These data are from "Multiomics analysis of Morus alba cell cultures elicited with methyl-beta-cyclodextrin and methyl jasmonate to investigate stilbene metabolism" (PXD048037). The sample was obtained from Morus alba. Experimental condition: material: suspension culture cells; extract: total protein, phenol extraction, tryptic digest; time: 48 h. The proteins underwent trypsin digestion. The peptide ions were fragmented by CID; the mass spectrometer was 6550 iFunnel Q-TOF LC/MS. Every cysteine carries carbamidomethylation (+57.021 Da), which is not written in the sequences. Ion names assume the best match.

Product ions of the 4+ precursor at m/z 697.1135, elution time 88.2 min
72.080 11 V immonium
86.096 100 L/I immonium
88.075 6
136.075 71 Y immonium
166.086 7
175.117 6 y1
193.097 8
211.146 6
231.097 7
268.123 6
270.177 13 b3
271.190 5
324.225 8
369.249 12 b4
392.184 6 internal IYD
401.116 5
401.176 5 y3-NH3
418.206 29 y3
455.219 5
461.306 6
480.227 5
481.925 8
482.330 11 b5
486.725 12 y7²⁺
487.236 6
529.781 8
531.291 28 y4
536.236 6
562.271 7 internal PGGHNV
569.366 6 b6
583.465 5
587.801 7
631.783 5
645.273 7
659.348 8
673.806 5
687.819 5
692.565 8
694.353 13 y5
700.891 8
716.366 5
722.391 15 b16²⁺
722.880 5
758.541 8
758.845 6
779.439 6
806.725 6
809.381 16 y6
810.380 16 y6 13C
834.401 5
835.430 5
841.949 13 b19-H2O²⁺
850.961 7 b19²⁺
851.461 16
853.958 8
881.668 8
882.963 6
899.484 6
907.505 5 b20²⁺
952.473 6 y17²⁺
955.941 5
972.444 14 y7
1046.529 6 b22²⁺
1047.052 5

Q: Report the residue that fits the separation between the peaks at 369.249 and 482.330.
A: Gap of 113.081 observed, consistent with residue mass 113.084 for leucine or isoleucine (L/I).

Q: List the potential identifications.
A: IGVVLSGGQAPGGHNVISGIYDYLQDR [0.99]